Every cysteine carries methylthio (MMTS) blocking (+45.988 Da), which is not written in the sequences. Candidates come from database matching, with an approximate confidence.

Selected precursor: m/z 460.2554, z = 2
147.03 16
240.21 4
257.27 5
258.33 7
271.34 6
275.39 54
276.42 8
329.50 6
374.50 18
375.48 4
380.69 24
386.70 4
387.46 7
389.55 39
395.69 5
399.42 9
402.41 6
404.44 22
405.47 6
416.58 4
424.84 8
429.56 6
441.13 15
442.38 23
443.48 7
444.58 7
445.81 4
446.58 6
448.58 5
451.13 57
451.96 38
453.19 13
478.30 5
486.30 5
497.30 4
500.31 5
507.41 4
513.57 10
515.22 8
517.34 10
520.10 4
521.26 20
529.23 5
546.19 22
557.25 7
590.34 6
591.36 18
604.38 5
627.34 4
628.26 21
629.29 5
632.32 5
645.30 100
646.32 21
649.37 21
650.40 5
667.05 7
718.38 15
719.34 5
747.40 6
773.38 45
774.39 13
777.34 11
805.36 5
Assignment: AAQQFVKQ - confident
Modifications: none
Formula: C41H66N12O12
Protein: transketolase (BEMITA_LOCUS270, A0A9N9ZYM0)
Annotation:
- 147.03: y_1
- 521.26: y_4
- 649.37: y_5
- 777.34: y_6
- 389.55: y_6 2+
- 546.19: b_5
- 645.30: b_6
- 773.38: b_7
- 632.32: y_5-NH3
- 529.23: b_5-NH3
- 627.34: b_6-H2O
- 628.26: b_6-NH3
- 451.13: prec-H2O 2+
- 629.29: b_6-NH3 M+1
- 646.32: b_6 M+1
- 650.40: y_5 M+1
- 774.39: b_7 M+1

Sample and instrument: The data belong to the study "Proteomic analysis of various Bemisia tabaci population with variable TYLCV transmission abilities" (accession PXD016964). In terms of species, the sample is from Bemisia tabaci. Recorded for this sample: material: whole adult insects; medium: cotton seedlings. Proteolytic enzyme: trypsin. Analysis was carried out on LTQ Orbitrap Velos. Low-resolution MS/MS; allow 0.5 m/z on fragment masses.